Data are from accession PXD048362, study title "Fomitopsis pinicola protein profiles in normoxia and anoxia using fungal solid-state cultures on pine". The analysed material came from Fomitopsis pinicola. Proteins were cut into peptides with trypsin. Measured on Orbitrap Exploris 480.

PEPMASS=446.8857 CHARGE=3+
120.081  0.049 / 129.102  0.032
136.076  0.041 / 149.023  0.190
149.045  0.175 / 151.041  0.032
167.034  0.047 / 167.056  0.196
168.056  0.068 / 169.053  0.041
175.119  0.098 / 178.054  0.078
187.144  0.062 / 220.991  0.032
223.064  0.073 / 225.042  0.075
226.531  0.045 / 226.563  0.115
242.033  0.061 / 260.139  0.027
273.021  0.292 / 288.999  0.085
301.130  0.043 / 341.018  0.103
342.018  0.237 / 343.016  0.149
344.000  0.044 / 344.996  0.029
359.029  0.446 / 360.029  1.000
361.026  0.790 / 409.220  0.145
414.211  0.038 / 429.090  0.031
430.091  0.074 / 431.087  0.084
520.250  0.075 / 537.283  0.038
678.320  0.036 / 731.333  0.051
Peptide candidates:
#1 LYHTTDAQSFR, highly likely, 90%
Mods: none | Explained intensity: 11% | Bonds covered: 5 of 10
Assignments:
- y(3), 409.22
- y(1), 175.12
- y(4)-NH3, 520.25
- b(6), 731.33
- immonium F, 120.08
- immonium Y, 136.08
- y(4), 537.28
- b(3), 414.21
- y(4)-H2O++, 260.14